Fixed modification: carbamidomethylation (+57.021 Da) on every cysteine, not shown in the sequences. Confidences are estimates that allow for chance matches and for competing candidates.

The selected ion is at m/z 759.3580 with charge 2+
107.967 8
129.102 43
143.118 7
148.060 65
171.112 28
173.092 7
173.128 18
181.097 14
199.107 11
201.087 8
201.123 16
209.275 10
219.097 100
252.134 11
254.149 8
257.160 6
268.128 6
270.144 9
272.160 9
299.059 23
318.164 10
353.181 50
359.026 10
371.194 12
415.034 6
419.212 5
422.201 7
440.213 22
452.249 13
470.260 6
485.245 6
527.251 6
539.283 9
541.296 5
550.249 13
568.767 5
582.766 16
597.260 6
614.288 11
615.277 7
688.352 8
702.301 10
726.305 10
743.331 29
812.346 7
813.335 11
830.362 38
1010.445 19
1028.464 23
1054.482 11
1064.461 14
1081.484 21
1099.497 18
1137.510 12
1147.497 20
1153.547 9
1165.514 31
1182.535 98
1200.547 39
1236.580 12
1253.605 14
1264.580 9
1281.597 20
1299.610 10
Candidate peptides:
1) GAKNNEESPTATVAE (confidence 99%)
PTMs: none
Molecular formula: C61H100N18O27
Theoretical neutral mass: 1516.7005 Da
Explained intensity: 66%
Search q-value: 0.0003
Protein match: Peptidyl-prolyl cis-trans isomerase FKBP5 (FKBP5, Q13451)
Residues: 6-20
Protein's organism: Homo sapiens
Order not shown by the fragments: G1-K3, P9-T10
Explained peaks: 148.06 y1 | 219.10 y2 | 318.16 y3 | 419.21 y4 | 688.35 y7 | 257.16 b3 | 485.25 b5 | 614.29 b6 | 743.33 b7 | 830.36 b8 | 1028.46 b10 | 1099.50 b11 | 550.25 b11++ | 1200.55 b12 | 1299.61 b13 | 201.09 y2-H2O | 597.26 b6-NH3 | 726.31 b7-NH3 | 812.35 b8-H2O | 813.34 b8-NH3 | 1010.45 b10-H2O | 1081.48 b11-H2O | 1182.54 b12-H2O | 1281.60 b13-H2O | 143.12 int. VA-CO | 171.11 int. VA | 173.09 int. TA | 173.13 int. TV-CO | 181.10 int. PT-H2O | 199.11 int. PT | 201.12 int. TV | 252.13 int. PTA-H2O | 254.15 int. ATV-H2O | 270.14 int. PTA | 272.16 int. ATV | 371.19 int. PTAT | 470.26 int. PTATV | 541.30 int. PTATVA

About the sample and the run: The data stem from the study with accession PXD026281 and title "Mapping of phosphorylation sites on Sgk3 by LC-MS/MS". Origin (species): Homo sapiens. The study maps phosphorylation sites on recombinant human Sgk3 kinase purified from two expression hosts, insect Sf9 cells and human HEK 293T cells, to check stimulation loop, turn motif and hydrophobic motif phosphorylation. Each purified protein was digested with GluC and analysed by LC-MS/MS. The sample: strain: HEK 293T cells (expression host); material: purified recombinant Sgk3 protein; extract: GluC digest. The proteins underwent Glu-C digestion. Note that the instrument was Q Exactive. Peaks come from MaxQuant's processed lists, in which most multiply charged fragments are given as 1+.